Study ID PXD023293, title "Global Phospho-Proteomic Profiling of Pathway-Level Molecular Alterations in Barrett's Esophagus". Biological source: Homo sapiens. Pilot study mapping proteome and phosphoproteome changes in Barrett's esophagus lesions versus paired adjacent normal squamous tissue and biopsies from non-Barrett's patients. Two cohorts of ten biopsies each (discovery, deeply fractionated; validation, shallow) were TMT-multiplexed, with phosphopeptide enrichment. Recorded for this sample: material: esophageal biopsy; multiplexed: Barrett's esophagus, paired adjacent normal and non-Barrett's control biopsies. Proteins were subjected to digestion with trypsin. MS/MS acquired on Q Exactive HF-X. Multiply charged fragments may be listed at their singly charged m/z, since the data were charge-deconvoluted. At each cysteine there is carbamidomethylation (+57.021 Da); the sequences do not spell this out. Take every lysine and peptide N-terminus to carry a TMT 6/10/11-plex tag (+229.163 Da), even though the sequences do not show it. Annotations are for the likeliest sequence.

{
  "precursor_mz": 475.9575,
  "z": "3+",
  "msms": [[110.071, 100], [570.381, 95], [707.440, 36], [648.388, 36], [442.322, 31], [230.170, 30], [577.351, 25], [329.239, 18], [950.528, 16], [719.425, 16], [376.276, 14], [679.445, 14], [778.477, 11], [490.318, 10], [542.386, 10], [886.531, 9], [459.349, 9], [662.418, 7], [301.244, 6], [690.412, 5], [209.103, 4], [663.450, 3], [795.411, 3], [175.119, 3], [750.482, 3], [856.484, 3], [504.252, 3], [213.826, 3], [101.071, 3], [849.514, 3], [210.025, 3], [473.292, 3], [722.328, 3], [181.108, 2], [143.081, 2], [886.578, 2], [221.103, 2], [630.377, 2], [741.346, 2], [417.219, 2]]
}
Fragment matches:
101.071  imm. Q
110.071  imm. H
143.081  internal-AA
181.108  internal-HA-CO
209.103  internal-HA
230.170  tag ion
301.244  a1
329.239  b1
376.276  y1
442.322  b2
473.292  y2-NH3
490.318  y2
542.386  a3
570.381  b3
577.351  y3
630.377  y4-H2O
648.388  y4
679.445  a4
690.412  b4-NH3
707.440  b4
719.425  y5
750.482  a5
778.477  b5
849.514  b6
856.484  y6
Top hit: VLQHAASNK (99%)
Elemental formula: C57[13C]8H110N16[15N]2O17
Mass error: +0.1 ppm
Explained intensity: 87%
Source protein: Ras GTPase-activating-like protein IQGAP2 (IQGAP2, Q13576)
Location: 1144-1152
Species: Homo sapiens
Observed mass: 1424.851 Da